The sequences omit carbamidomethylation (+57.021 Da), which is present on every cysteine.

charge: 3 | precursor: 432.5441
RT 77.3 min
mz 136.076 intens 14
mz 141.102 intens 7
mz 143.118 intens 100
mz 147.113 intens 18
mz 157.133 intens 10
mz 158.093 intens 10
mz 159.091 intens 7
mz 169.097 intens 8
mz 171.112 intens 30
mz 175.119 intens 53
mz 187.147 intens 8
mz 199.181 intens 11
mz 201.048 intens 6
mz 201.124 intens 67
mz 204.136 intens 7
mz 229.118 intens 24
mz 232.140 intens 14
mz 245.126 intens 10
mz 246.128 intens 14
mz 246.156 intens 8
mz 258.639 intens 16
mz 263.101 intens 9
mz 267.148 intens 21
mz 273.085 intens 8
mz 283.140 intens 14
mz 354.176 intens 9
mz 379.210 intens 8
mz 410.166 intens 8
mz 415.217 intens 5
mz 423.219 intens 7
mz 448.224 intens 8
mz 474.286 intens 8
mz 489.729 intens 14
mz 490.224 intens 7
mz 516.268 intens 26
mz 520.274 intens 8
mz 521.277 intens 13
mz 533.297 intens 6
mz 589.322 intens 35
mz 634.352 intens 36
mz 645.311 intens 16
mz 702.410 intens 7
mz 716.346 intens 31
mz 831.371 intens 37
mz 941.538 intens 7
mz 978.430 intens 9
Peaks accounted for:
* 175.119 = y1 +R
* 232.140 = y2 +G
* 379.210 = y3 +F
* 516.268 = y4 +H
* 258.639 = y4 2+
* 645.311 = y5 +E
* 716.346 = y6 +A
* 831.371 = y7 +D
* 978.430 = y8 +F
* 489.729 = y8 2+
* 171.112 = b2 +AV
* 158.093 = y1-NH3
* 143.118 = a2
* 263.101 = internal-FD
Suggested sequence: AVFFDAEHFGR
Match confidence: 99%
Elemental formula: C61H82N16O16
Calculated monoisotopic mass: 1294.6095 Da
Error: +0.8 ppm
Share of listed intensity explained: 47%
Protein match: NAD(P)/FAD-dependent oxidoreductase (Rmet_1600, Q1LMZ3)
Residues: 174-184
Species: Cupriavidus metallidurans

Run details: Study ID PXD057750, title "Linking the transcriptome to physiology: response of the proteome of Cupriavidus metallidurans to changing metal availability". The sample analysed here came from Cupriavidus metallidurans CH34. Cupriavidus metallidurans CH34 and its plasmid-free derivative AE104 were challenged with a toxic metal mix or starved of metals with EDTA and compared with untreated controls. Label-free bottom-up proteomics measured the proteome changes after 3 hours (1.5 cell duplications), in soluble and membrane fractions. Sample details: medium: Tris-buffered mineral salt medium with sodium gluconate. The protein sample was treated with trypsin for digestion. Acquired on Orbitrap Exploris 480 with HCD.